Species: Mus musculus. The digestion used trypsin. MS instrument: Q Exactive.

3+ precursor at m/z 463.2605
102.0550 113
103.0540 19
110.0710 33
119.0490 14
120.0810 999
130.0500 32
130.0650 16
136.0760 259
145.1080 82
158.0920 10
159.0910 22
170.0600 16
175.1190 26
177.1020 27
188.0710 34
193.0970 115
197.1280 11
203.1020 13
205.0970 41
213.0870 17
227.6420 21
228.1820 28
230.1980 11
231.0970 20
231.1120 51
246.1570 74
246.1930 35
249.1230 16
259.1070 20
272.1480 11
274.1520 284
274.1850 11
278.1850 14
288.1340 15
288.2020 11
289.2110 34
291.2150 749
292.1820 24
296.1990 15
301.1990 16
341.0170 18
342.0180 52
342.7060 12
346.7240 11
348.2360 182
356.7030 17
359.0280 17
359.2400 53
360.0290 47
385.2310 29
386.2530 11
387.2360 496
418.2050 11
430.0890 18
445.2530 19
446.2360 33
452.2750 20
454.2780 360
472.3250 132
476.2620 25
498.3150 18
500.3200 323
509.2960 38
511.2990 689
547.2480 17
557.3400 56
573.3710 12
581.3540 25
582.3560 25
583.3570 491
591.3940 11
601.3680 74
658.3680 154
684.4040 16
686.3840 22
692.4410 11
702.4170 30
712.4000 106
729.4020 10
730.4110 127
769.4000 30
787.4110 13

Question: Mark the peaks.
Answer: 291.2150 y1 | 454.2780 y2 | 227.6420 y2++ | 511.2990 y3 | 658.3680 y4 | 787.4110 y5 | 274.1520 b1 | 387.2360 b2 | 500.3200 b3 | 601.3680 b4 | 730.4110 b5 | 274.1850 y1-NH3 | 769.4000 y5-H2O | 583.3570 b4-H2O | 712.4000 b5-H2O | 246.1570 a1 | 359.2400 a2 | 472.3250 a3 | 573.3710 a4 | 702.4170 a5 | 177.1020 int. FG-CO | 203.1020 int. TE-CO | 205.0970 int. FG | 213.0870 int. TE-H2O | 231.0970 int. TE | 102.0550 imm(E) | 120.0810 imm(F) | 136.0760 imm(Y) | 145.1080 intact tag

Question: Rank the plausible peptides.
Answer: [iTRAQ4plex]-ELLTEFGYK[iTRAQ4plex]
Conf.: almost certain

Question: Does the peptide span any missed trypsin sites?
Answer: Zero.

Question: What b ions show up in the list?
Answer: b1, b2, b3, b4 and b5.

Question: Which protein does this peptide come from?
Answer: Elongation factor Tu, mitochondrial (Tufm, Q8BFR5), residues 201 to 209.

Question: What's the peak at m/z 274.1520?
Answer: m/z 274.1520 represents b1, namely the first residue (E), charge 1+.